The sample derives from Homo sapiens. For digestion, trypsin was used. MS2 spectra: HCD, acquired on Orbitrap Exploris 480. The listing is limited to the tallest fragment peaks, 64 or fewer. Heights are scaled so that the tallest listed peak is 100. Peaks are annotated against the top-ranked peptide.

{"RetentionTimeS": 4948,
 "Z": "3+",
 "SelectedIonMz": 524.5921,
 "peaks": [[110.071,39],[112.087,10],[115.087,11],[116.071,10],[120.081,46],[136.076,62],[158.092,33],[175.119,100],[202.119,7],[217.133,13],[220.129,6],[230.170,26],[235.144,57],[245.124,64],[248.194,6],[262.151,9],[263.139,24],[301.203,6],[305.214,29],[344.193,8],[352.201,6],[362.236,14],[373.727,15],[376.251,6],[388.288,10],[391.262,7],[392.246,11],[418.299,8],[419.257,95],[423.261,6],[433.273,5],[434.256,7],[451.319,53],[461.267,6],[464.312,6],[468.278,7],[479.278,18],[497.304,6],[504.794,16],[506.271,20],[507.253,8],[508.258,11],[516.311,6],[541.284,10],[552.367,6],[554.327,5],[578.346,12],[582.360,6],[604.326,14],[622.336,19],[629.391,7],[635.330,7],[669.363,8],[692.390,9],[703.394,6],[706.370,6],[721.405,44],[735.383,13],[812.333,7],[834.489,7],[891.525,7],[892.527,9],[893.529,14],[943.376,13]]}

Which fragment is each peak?
immonium R-17	112.09
immonium F	120.08
y1-17	158.09
y1	175.12
intact tag	305.21
a1	391.26
b1	419.26
b2	516.31
b3	629.39
y6	812.33
y7	943.38

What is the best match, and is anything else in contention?
* [TMTpro]-NPIMSQC[Carbamidomethyl]FDR | 0.95

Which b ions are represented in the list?
b1, b2 and b3.

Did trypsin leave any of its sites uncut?
None.

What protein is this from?
Unconventional myosin-Ic (MYO1C, O00159), residues 579 to 588.